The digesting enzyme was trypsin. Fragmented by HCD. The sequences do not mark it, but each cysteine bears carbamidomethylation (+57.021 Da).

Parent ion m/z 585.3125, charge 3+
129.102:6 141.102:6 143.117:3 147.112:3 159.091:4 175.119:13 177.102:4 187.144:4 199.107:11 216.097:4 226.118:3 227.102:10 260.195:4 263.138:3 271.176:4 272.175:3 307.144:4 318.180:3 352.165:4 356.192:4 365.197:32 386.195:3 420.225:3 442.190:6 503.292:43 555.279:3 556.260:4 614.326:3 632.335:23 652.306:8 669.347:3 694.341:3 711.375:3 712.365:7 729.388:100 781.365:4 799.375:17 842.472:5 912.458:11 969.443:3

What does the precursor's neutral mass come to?
M = (m/z − 1.00728) × 3 = 1752.916 Da.

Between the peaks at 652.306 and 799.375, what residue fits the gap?
The spacing of 147.069 matches phenylalanine (F), whose residue mass is 147.068.

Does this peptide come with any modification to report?
The answer is no.

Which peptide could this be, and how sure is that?
DKGFFGFLLPESQIR
Match probability: 98%
Not ruled out: none close

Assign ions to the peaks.
175.119 [y1], 216.097 [b4-NH3(2+)], 226.118 [b2-H2O], 227.102 [b2-NH3], 271.176 [y2-NH3], 318.180 [int. GFL], 352.165 [int. GFF], 356.192 [y6-H2O(2+)], 365.197 [y6(2+)], 442.190 [int. PESQ], 503.292 [y4], 555.279 [int. PESQI], 614.326 [y5-H2O], 632.335 [y5], 652.306 [b6], 711.375 [y6-H2O], 712.365 [y6-NH3], 729.388 [y6], 781.365 [b7-H2O], 799.375 [b7], 842.472 [y7], 912.458 [b8]

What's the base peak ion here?
m/z 729.388 is labelled y6, which refers to the last 6 residues (PESQIR), charge 1+.

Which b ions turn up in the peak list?
b6, b7 and b8.